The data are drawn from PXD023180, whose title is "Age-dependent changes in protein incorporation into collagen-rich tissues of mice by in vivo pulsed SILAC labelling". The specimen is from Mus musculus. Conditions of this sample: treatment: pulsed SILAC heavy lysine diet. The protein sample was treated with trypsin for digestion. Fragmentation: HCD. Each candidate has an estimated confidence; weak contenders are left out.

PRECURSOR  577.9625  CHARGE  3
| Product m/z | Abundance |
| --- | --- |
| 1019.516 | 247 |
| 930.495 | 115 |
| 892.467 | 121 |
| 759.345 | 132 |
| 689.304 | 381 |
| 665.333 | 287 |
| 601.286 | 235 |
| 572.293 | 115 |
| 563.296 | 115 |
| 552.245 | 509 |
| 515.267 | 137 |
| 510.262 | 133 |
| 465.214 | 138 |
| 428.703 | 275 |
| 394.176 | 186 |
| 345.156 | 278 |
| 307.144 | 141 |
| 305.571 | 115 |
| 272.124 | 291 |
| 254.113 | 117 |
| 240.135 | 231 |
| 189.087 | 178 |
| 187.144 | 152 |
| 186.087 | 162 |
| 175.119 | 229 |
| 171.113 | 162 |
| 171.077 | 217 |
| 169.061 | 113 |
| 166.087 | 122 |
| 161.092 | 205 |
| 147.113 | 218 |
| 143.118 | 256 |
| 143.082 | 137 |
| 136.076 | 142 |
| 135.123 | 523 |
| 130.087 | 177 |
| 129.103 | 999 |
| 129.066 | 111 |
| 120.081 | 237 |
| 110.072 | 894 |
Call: TSTLKGDLNIHSASC(cam)K - 99%
Share of listed intensity explained: 59%; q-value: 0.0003; Source protein: Chitinase-like protein 3 (Chil3, O35744); Position in protein: 380-395; Taxon: Mus musculus; Cleavage: one end was not made by the enzyme
Annotation: 110.07 immonium H; 129.10 y1-H2O; 130.09 y1-NH3; 147.11 y1; 161.09 a2; 171.08 b2-H2O; 189.09 b2; 272.12 b3-H2O; 307.14 y2; 345.16 y6 2+; 394.18 y3; 465.21 y4; 515.27 y9 2+; 552.25 y5; 601.29 y11 2+; 665.33 y12 2+; 689.30 y6; 930.50 b9